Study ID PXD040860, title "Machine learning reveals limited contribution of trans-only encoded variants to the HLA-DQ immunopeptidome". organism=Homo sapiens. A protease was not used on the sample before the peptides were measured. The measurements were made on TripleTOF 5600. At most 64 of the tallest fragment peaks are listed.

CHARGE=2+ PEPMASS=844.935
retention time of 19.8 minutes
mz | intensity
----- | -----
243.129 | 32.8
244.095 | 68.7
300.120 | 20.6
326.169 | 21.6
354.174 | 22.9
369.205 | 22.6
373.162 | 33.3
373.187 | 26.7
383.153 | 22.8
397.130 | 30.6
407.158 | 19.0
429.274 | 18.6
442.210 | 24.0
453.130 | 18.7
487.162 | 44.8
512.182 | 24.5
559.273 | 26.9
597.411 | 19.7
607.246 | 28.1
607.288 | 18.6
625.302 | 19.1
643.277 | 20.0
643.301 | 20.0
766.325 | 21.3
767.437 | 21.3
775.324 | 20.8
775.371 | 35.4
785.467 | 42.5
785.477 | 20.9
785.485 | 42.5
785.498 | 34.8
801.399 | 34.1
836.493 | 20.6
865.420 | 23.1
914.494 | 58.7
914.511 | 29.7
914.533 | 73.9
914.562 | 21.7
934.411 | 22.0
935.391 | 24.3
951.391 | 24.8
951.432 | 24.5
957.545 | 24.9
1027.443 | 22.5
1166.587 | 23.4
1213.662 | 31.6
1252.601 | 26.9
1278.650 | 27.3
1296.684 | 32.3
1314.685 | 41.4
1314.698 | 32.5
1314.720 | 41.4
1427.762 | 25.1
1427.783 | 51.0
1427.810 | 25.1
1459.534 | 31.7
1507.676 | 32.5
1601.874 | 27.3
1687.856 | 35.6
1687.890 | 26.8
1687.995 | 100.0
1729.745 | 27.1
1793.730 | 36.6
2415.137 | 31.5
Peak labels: 785.477 (b7); 914.511 (b8); 1314.685 (b12); 1427.762 (b13); 244.095 (y2-H2O); 1296.684 (b12-H2O)
Peptide: KTITLEVEPSDTIEN, strong, 90%
Mods: none; Molecular formula: C72H121N17O29; Calculated monoisotopic mass: 1687.8516 Da; Explained intensity: 11%